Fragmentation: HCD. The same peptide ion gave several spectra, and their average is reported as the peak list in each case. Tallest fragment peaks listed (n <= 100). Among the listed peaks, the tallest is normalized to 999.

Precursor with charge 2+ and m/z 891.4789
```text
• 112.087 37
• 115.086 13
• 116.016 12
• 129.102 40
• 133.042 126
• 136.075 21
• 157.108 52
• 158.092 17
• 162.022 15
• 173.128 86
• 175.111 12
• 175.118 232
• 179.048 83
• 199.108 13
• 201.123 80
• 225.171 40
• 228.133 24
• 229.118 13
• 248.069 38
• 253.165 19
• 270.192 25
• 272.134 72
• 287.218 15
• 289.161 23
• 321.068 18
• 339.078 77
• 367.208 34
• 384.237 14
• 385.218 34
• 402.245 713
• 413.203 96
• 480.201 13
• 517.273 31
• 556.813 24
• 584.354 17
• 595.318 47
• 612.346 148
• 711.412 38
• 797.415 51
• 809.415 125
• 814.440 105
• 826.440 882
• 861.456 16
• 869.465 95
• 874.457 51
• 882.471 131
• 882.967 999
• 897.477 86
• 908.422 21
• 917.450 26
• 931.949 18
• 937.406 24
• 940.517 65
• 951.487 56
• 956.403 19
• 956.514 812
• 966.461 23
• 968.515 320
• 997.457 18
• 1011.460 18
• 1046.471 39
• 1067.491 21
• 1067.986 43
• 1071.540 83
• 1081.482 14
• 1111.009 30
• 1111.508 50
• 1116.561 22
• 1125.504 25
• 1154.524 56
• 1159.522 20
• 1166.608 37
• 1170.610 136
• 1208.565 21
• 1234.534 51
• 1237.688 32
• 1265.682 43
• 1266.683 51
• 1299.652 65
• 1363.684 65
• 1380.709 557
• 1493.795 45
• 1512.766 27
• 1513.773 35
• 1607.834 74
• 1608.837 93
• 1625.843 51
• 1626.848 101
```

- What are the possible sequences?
  RLNVEVDAAPTVDLNR [99%]

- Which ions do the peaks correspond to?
  112.087	imm. R-NH3
157.108	y1-H2O
158.092	y1-NH3
173.128	int TV-CO
175.118	y1
199.108	int PT
201.123	int TV
228.133	int LN
229.118	int VE
253.165	b2-NH3
270.192	b2
272.134	y2-NH3
289.161	y2
367.208	b3-NH3
384.237	b3
385.218	y3-NH3
402.245	y3
413.203	int PTVD
517.273	y4
584.354	a5
595.318	b5-NH3
612.346	b5
711.412	b6
797.415	y7-NH3
809.415	b7-NH3
814.440	y7
826.440	b7
882.471	precursor-H2O++
882.967	precursor-NH3++
897.477	b8
940.517	a9
951.487	b9-NH3
956.514	y9
968.515	b9
1071.540	y10
1166.608	b11
1170.610	y11
1237.688	a12
1265.682	b12
1266.683	b12 isotope
1299.652	y12
1363.684	b13-NH3
1380.709	b13
1493.795	b14
1512.766	y14
1513.773	y14 isotope
1607.834	b15
1608.837	b15 isotope
1625.843	y15

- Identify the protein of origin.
  Keratin, type I cuticular Ha1 (KRT31, Q15323), residues 208 to 223.

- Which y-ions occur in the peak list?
  y1, y2, y3, y4, y7, y9, y10, y11, y12, y14 and y15.

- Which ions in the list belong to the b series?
  b2, b3, b5, b6, b7, b8, b9, b11, b12, b13, b14 and b15.

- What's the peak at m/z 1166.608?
  That peak, m/z 1166.608, is b11: the first 11 residues (RLNVEVDAAPT), charge 1+.